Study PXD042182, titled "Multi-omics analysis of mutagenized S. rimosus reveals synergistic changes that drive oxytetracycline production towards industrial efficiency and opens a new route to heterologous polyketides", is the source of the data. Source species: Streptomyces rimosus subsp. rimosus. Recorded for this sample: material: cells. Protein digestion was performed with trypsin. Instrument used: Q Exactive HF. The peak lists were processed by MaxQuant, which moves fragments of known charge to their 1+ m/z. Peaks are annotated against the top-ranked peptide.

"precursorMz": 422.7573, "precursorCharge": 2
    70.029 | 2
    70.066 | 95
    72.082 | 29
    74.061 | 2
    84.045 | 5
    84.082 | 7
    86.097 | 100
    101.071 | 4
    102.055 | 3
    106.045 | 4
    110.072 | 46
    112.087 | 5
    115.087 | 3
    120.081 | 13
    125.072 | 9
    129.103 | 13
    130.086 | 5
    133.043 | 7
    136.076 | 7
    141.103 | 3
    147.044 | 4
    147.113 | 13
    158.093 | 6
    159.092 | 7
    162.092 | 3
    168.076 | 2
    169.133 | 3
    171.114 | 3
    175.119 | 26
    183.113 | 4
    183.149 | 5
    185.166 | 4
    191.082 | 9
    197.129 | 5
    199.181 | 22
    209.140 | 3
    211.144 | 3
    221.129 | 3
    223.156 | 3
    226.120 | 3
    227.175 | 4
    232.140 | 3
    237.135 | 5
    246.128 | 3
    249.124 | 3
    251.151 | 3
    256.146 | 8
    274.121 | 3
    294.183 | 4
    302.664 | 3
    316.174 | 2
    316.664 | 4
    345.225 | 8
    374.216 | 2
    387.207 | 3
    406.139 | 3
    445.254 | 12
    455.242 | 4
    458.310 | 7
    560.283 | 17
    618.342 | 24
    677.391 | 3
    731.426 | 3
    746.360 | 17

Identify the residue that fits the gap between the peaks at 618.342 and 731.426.
Subtraction gives 113.084, which matches the residue mass of leucine or isoleucine (L/I) (113.084).

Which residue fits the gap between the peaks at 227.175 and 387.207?
Difference 160.032, in line with cysteine (C) with carbamidomethylation (residue mass 160.031).

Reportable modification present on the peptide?
Yes. To report: carbamidomethylation on C3.

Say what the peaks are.
- 175.119: y(1) +R
- 232.140: y(2) +G
- 345.225: y(3) +L
- 458.310: y(4) +L
- 618.342: y(5) +C[Carbamidomethyl]
- 731.426: y(6) +L
- 227.175: b(2) +LL
- 387.207: b(3) +C[Carbamidomethyl]
- 158.093: y(1)-NH3
- 199.181: a(2)
- 86.097: immonium L/I
- 112.087: immonium R-NH3
- 133.043: immonium C(cam)

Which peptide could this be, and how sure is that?
1. LLC[Carbamidomethyl]LLGR	0.99